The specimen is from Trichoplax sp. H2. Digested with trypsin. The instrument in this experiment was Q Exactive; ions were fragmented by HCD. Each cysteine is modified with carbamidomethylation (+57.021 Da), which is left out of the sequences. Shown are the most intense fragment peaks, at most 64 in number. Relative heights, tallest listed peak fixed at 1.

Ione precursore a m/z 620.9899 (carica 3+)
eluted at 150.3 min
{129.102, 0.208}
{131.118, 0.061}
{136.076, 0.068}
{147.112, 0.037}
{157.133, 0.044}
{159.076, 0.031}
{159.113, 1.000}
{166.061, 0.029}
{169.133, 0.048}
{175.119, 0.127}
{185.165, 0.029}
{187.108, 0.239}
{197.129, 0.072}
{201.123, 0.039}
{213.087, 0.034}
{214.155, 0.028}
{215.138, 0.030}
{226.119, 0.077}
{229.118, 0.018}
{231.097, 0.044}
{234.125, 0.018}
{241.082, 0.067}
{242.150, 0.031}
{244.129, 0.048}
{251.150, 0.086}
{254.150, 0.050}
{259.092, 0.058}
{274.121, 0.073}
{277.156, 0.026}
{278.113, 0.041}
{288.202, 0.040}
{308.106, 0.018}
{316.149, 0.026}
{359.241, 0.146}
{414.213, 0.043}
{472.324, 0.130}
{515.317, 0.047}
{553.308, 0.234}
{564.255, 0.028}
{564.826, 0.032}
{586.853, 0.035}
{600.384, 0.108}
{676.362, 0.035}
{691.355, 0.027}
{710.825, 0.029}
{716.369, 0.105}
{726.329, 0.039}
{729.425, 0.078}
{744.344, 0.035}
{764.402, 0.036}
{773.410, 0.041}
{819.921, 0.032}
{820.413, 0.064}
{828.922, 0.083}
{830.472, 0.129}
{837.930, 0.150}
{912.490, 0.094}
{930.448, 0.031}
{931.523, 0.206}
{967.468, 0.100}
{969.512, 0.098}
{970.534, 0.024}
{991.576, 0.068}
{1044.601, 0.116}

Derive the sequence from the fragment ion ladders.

Precursor m/z 620.9899 at 3+ works out to 1859.948 Da neutral mass.

y series | from C-terminus | start H2O + H+ (19.018):
y1 175.119: +156.101 = R
y2 288.202: +113.083 = L/I
y3 359.241: +71.039 = A
y4 472.324: +113.083 = L/I
y5 600.384: +128.060 = Q
y6 729.425: +129.041 = E
y7 830.472: +101.047 = T
y8 931.523: +101.051 = T
y9 1044.601: +113.078 = L/I
What is left from the last y ion to MH+: 816.35 = an unresolved gap

b series | from N-terminus | start H+ (1.007):
b2 187.108: +186.101 = maybe S + V; order not shown
b3 316.149: +129.041 = E
b 930.448: +614.299 = an unresolved gap

b 316.149 plus y 1044.601 differs from the neutral mass plus two protons by 501.21 = an unresolved gap

These singly charged ions give only part of the sequence: [186.101 Da]E[501.21 Da]LTTEQLALR. Read L as L or I.

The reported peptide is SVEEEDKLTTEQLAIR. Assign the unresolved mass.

The gap of 186.101 is SV, calculated 186.100.
The gap of 501.21 is EEDK, calculated 501.207.
Total: 1859.948 Da calculated, 1859.948 Da from the precursor.

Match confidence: high
Fragment ions: 159.113 [a2], 175.119 [y1], 187.108 [b2], 197.129 [internal-LT-H2O], 201.123 [internal-VE-CO], 213.087 [internal-TE-H2O], 214.155 [internal-QL-CO], 215.138 [internal-LT], 229.118 [internal-VE], 231.097 [internal-TE], 241.082 [internal-EE-H2O], 242.150 [internal-QL], 244.129 [internal-DK], 259.092 [internal-EE], 288.202 [y2], 316.149 [b3], 359.241 [y3], 472.324 [y4], 586.853 [y10++], 600.384 [y5], 729.425 [y6], 764.402 [y13-H2O++], 773.410 [y13++], 828.922 [y14-H2O++], 830.472 [y7], 837.930 [y14++], 930.448 [b8], 931.523 [y8], 1044.601 [y9]
Likely co-fragmented peptide: SALGPVYPPSPR, 2+, precursor 620.84. Ions: 159.076 [b2], 553.308 [y5], 716.369 [y6], 912.490 [y8], 969.512 [y9]